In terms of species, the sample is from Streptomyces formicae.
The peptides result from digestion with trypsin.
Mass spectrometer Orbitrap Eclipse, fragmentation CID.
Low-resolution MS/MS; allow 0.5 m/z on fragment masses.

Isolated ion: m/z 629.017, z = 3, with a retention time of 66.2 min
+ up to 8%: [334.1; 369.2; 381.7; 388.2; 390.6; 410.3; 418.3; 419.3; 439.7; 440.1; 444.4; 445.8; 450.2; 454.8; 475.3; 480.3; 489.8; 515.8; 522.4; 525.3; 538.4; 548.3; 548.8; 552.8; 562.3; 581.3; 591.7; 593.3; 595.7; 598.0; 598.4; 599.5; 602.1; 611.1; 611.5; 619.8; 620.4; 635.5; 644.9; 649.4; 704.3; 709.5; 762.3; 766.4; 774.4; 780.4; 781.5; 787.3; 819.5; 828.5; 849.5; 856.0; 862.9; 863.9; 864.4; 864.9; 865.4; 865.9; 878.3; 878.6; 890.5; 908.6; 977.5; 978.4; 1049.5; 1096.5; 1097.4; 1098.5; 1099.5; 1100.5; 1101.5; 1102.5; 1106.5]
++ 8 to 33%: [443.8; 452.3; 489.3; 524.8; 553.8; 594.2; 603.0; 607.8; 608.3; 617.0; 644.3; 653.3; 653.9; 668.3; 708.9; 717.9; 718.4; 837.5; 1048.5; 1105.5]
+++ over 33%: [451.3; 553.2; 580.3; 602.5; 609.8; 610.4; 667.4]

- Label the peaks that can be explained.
  * 451.3 = y1 +K(tmtpro)
* 580.3 = y2 +E
* 667.4 = y3 +S
* 780.4 = y4 +L
* 837.5 = y5 +G
* 908.6 = y6 +A
* 454.8 = y6++
* 418.3 = b1 +(tmtpro)-L
* 718.4 = b4 +DGQ
* 977.5 = b6 +C(cam)V
* 489.3 = b6++
* 1048.5 = b7 +A
* 524.8 = b7++
* 1105.5 = b8 +G
* 553.2 = b8++
* 609.8 = b9++ +L
* 653.3 = b10++ +S
* 717.9 = b11++ +E
* 649.4 = y3-H2O
* 819.5 = y5-H2O
* 644.3 = b10-H2O++
* 708.9 = b11-H2O++
* 452.3 = y1 isotope
* 581.3 = y2 isotope
* 668.3 = y3 isotope
* 781.5 = y4 isotope
* 978.4 = b6 isotope
* 1049.5 = b7 isotope
* 1106.5 = b8 isotope

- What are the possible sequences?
  (tmtpro)-LDGQC(cam)VAGLSEK(tmtpro) [very high, 99%]

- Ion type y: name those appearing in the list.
  y1, y2, y3, y4, y5 and y6.

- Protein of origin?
  triacylglycerol lipase (KY5_1594c, A0A291Q4U8), residues 184 to 195.